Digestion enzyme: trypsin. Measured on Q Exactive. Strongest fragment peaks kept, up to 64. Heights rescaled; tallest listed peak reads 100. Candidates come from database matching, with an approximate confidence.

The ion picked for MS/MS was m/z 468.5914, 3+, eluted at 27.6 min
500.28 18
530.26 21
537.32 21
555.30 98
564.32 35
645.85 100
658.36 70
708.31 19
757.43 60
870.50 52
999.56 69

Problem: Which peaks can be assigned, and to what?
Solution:
| m/z | ion |
|---|---|
| 500.28 | y8++ |
| 530.26 | y4 |
| 555.30 | y9-H2O++ |
| 564.32 | y9++ |
| 645.85 | y10++ |
| 658.36 | y5 |
| 757.43 | y6 |
| 870.50 | y7 |
| 999.56 | y8 |

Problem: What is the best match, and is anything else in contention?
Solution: LYQELVKEEPR
Chance of being right: 99%

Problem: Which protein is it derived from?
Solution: Uncharacterized protein (At3g53560, A0A384KTJ9), residues 309 to 319 (shared; other genes: 2).

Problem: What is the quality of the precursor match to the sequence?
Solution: Error in ppm: +4.8 (calculated m/z 468.5892).

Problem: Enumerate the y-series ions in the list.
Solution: y4, y5, y6, y7, y8, y9 and y10.